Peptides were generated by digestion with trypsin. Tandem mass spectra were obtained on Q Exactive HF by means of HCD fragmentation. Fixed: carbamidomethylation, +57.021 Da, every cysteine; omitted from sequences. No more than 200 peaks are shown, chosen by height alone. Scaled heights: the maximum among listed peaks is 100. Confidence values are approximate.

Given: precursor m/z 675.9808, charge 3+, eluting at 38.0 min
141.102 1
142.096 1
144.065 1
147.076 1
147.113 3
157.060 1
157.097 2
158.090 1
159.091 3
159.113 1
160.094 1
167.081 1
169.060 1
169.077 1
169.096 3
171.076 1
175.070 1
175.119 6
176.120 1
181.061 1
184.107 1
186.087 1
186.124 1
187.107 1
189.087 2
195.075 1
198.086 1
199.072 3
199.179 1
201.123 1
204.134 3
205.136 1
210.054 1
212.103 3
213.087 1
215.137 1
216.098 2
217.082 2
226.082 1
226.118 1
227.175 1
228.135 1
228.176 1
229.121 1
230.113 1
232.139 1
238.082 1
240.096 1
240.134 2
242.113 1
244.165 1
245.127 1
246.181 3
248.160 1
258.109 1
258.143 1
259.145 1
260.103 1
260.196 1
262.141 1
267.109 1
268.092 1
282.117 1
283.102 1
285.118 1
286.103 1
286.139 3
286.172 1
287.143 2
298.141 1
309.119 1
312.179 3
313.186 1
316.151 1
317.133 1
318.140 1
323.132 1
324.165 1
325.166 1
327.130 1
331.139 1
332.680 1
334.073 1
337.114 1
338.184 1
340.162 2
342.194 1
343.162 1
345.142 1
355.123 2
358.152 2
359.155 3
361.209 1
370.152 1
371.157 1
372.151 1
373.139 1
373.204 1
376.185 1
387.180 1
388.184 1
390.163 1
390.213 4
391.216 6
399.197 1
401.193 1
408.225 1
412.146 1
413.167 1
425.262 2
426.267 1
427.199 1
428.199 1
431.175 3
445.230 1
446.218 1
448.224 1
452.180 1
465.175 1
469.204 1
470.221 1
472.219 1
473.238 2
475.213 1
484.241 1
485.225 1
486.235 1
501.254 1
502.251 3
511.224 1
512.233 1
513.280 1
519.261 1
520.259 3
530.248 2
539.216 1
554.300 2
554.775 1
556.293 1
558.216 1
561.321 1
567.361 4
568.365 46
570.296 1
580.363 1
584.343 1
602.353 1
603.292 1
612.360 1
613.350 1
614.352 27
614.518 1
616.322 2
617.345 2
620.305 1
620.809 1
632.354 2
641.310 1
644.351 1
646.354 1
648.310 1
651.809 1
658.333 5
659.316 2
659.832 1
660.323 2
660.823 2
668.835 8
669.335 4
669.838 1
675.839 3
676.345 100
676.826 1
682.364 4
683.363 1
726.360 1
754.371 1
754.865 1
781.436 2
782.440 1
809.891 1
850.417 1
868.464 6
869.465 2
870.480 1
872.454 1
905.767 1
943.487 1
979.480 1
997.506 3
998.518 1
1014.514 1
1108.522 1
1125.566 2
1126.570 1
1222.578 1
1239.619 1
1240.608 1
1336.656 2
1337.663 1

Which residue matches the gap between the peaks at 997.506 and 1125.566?
Observed 128.060, residue mass 128.059, matched to glutamine (Q).

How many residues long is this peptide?
Its length is 18 residues.

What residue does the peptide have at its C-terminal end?
Arginine (R).

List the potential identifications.
ESSSQGNPNQESVQELHR 99%

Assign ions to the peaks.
[(175.12, "y1"), (312.18, "y2"), (425.26, "y3"), (554.30, "y4"), (682.36, "y5"), (781.44, "y6"), (391.22, "y6^2"), (868.46, "y7"), (997.51, "y8"), (1125.57, "y9"), (1239.62, "y10"), (620.31, "y10^2"), (1336.66, "y11"), (668.84, "y11^2"), (754.37, "y13^2"), (217.08, "b2"), (158.09, "y1-17"), (332.68, "y5-18^2"), (554.78, "y9-17^2"), (1222.58, "y10-17"), (659.83, "y11-18^2"), (660.32, "y11-17^2"), (809.89, "y14-17^2"), (199.07, "b2-18"), (286.10, "b3-18"), (373.14, "b4-18"), (558.22, "b6-18"), (189.09, "a2"), (298.14, "int. ESV-18"), (316.15, "int. ESV"), (327.13, "int. QES-18"), (340.16, "int. PNQ"), (345.14, "int. QES"), (372.15, "int. NQE"), (390.16, "int. SSSQ"), (469.20, "int. PNQE"), (176.12, "y1+i"), (426.27, "y3+i"), (620.81, "y10^2+i"), (660.82, "y11-17^2+i"), (669.34, "y11^2+i"), (669.84, "y11^2+2i"), (683.36, "y5+i"), (782.44, "y6+i"), (869.47, "y7+i"), (998.52, "y8+i"), (1126.57, "y9+i"), (1337.66, "y11+i")]

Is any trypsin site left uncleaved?
No missed sites.

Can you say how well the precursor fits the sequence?
A theoretical m/z of 675.9789 puts the error at +2.9 ppm.